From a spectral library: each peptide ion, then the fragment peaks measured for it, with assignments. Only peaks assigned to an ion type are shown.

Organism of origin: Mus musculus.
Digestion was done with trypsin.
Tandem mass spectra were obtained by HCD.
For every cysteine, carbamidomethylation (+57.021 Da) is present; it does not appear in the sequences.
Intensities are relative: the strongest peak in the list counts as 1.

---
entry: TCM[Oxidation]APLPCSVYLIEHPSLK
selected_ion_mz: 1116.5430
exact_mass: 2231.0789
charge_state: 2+
mzs: [219.079,262.085,345.120,379.110,409.120,429.215,444.281,452.160,462.146,480.156,563.332,577.207,581.341,626.293,662.298,672.283,690.292,710.383,771.900,823.464,876.966,936.554,1084.548,1285.719,1445.756,1524.780,1542.797,1655.883,1752.938,1823.990]
intensities: [0.075,0.334,0.056,0.067,0.323,0.058,0.320,0.077,0.059,0.426,0.059,0.102,0.177,0.069,0.091,0.060,0.190,0.180,0.248,0.122,0.098,0.100,0.097,0.106,0.059,0.052,1.000,0.061,0.608,0.076]
annotation: ["int(M[Oxidation]A)","b(2)","b(3)-CH4SO","int(CM[Oxidation]A)","b(3)","int(M[Oxidation]APL)","y(4)","a(4)","b(4)-H2O","b(4)","y(5)-H2O","b(5)","y(5)","b(6)-CH4SO","a(6)","b(6)-H2O","b(6)","y(6)","y(13)(2+)","y(7)","y(15)(2+)","y(8)","prec-CH4SO(2+)","y(11)","y(12)","y(13)-H2O","y(13)","y(14)","y(15)","y(16)"]
Match confidence: 99%

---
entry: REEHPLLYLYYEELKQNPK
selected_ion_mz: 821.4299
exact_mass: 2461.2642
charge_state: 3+
mzs: [244.165,325.154,358.208,381.698,438.239,486.267,519.771,552.252,574.802,576.312,614.364,656.331,657.844,727.448,762.389,803.904,804.408,856.489,868.420,875.472,985.530,1038.533,1148.593,1151.619,1311.656,1314.682,1424.739]
intensities: [0.205,0.105,0.094,0.515,1.000,0.135,0.829,0.474,0.102,0.485,0.181,0.116,0.129,0.154,0.144,0.090,0.130,0.202,0.094,0.207,0.289,0.196,0.421,0.208,0.384,0.122,0.138]
annotation: ["y(2)","b(5)(2+)","y(3)","b(6)(2+)","b(7)(2+)","y(4)","b(8)(2+)","b(4)","y(9)(2+)","b(9)(2+)","y(5)","y(10)(2+)","b(10)(2+)","y(6)","b(6)","b(12)(2+)","b(12)(2+) M+1","y(7)","b(13)(2+)","b(7)","y(8)","b(8)","y(9)","b(9)","y(10)","b(10)","y(11)"]
Match confidence: 99%

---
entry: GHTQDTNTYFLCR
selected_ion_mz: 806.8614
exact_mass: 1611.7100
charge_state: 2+
mzs: [167.092,175.119,195.087,278.124,296.135,335.148,448.233,539.216,595.303,758.366,769.346,797.855,859.411,973.453,1074.502,1189.530,1300.568,1317.587,1400.631,1418.634]
intensities: [0.257,0.114,1.000,0.145,0.291,0.081,0.068,0.068,0.108,0.105,0.066,0.235,0.093,0.101,0.228,0.225,0.074,0.337,0.125,0.490]
annotation: ["a(2)","y(1)","b(2)","b(3)-H2O","b(3)","y(2)","y(3)","b(5)","y(4)","y(5)","y(12)-H2O(2+)","prec-H2O(2+)","y(6)","y(7)","y(8)","y(9)","y(10)-NH3","y(10)","y(11)-H2O","y(11)"]
Match confidence: 99%